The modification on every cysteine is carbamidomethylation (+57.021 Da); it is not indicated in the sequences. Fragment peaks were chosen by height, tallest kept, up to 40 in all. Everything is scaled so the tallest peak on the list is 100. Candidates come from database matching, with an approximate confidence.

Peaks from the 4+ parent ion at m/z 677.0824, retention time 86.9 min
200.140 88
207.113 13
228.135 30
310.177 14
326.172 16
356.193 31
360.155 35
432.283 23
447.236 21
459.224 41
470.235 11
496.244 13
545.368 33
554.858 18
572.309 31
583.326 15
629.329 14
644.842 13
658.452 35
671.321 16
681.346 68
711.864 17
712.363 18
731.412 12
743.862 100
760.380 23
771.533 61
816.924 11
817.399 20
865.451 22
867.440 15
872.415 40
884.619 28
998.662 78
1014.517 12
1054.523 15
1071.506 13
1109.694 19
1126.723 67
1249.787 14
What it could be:
- DPFVIGDQLSFPLDM(ox)FSVPHHYK 99%
Error: +0.3 ppm
Share of listed intensity explained: 42%
From protein: Hypoxanthine phosphoribosyltransferase (Esi_0002_0301, D7FQD8)
Protein positions: 25-47
Taxon: Ectocarpus siliculosus
Residues the ladder does not order: D1-F3, D7-Q8, L9-S10, P12-M15, S17-V18, P19-H20, Y22-K23
Annotated peaks: 310.177 (y2), 326.172 (internal-PLD), 360.155 (b3), 447.236 (y3), 459.224 (b4), 496.244 (y12³⁺), 572.309 (b5), 629.329 (b6), 681.346 (y5), 711.864 (y12-CH4SO²⁺), 712.363 (y12-CH4SO²⁺ isotope), 743.862 (y12²⁺), 817.399 (y13²⁺), 867.440 (y7), 872.415 (b8), 1014.517 (y8), 1054.523 (b10-H2O)
Apparently also in the isolation window: NLQNLLILTAIK [z=2] - 228.135 (b2), 356.193 (b3), 432.283 (y4), 470.235 (b4), 545.368 (y5), 658.452 (y6), 771.533 (y7), 884.619 (y8), 998.662 (y9), 1126.723 (y10)

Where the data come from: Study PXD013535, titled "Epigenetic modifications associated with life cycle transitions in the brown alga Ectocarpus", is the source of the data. organism=Ectocarpus siliculosus. Recorded for this sample: strain: Ec32; material: histones from isolated nuclei; extract: acid-extracted histones, SDS-PAGE gel band, protease digest. The proteins had been digested by trypsin. Mass spectrometer: Q Exactive HF-X. Fragmentation method: HCD.